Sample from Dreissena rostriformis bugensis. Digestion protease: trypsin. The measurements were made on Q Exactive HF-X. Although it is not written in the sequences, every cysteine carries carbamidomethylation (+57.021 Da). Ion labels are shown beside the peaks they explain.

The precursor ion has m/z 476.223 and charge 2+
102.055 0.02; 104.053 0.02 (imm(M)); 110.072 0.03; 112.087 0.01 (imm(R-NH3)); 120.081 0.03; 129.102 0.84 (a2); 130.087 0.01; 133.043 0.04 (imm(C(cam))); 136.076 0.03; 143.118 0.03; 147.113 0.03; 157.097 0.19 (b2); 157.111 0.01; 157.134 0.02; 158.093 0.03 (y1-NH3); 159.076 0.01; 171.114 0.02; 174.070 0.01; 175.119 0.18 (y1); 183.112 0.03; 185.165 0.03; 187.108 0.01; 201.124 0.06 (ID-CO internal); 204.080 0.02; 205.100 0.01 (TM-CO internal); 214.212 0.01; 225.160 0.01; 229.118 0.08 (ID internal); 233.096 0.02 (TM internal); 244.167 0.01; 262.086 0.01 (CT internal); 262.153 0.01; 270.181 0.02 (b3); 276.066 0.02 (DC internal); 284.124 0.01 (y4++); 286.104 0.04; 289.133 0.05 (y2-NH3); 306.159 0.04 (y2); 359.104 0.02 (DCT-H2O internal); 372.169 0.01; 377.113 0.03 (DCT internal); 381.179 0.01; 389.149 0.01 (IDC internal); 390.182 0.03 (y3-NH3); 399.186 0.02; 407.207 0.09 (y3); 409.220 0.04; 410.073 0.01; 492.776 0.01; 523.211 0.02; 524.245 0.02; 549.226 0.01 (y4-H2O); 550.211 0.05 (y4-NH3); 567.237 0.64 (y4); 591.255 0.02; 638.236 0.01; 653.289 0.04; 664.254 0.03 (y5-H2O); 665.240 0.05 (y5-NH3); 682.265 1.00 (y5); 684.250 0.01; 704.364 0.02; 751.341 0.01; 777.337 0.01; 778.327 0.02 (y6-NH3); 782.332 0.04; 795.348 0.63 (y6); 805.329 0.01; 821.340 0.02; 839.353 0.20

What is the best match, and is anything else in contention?
GVIDCTMR [99%]

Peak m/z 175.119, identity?
At m/z 175.119 the ion is y1, which denotes the last residue (R), charge 1+.

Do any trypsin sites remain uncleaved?
Missed cleavages: none.

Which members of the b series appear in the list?
b2 and b3.